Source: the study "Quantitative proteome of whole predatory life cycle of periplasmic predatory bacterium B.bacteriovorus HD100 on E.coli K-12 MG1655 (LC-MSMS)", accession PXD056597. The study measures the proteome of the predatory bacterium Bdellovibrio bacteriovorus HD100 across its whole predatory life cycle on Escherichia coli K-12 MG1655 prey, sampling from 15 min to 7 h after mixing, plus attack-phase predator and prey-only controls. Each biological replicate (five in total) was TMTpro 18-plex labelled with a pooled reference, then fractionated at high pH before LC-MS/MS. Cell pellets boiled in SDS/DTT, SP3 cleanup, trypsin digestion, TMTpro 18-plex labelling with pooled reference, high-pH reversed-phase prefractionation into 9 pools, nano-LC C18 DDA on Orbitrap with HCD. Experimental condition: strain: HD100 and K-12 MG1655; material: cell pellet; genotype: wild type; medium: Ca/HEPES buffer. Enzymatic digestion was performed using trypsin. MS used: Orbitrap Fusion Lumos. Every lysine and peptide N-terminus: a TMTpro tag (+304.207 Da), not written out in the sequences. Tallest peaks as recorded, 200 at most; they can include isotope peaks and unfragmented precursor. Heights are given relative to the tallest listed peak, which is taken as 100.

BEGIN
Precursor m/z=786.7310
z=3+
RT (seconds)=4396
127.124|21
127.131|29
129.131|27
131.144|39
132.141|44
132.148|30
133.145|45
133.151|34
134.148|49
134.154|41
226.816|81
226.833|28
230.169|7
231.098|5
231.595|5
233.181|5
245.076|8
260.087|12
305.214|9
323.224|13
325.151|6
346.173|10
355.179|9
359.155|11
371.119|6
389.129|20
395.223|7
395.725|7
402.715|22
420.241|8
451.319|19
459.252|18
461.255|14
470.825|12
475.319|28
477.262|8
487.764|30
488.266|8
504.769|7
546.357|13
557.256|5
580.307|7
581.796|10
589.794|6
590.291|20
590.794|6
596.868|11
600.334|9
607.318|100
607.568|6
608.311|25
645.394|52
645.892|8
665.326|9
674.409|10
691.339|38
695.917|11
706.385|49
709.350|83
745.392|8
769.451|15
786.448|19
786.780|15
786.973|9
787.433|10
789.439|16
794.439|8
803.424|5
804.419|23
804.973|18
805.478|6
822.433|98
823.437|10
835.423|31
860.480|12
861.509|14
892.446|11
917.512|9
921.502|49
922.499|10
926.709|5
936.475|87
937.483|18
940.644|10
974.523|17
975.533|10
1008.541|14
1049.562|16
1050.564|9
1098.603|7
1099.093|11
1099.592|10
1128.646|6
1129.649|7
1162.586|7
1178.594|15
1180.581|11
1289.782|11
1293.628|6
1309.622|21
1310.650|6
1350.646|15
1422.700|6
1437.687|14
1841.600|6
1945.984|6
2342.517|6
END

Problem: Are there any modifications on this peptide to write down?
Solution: No, none to report.

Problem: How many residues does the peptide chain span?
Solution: Number of residues: 19.

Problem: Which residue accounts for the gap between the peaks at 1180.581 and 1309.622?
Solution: Here the gap is 129.041, a match for glutamate (E) with its residue mass of 129.043.

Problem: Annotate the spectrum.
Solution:
ion	m/z
y5	607.318
y6	706.385
y7	835.423
y8	936.475
y9	1049.562
y10	1178.594
y11	1293.628
y12	1350.646
y13	1437.687
b1	420.241
b2	477.262
b4	709.350
b5	822.433
b6	921.502
b7	1008.541
b9	1180.581
b10	1309.622
b11	1422.700
b2-H2O	459.252
b3-H2O	590.291
b4-H2O	691.339
b5-H2O	804.419
a3	580.307
a5	794.439
TE internal	231.098
DE internal	245.076
SGD internal	260.087
VSGD internal	359.155
SGDE internal	389.129
whole tag	305.214
tag reporter	127.124
tag reporter	127.131
tag reporter	129.131
tag reporter	131.144
tag reporter	132.141
tag reporter	132.148
tag reporter	133.145
tag reporter	133.151
tag reporter	134.148
tag reporter	134.154
b5 isotope	823.437
b6 isotope	922.499
y8 isotope	937.483
y9 isotope	1050.564

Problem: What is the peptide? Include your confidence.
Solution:
1) DGMTIVSGDEITEVPTYAR - 99%

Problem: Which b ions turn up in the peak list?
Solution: b1, b2, b4, b5, b6, b7, b9, b10 and b11.

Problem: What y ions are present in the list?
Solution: y5, y6, y7, y8, y9, y10, y11, y12 and y13.

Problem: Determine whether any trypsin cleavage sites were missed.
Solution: Zero.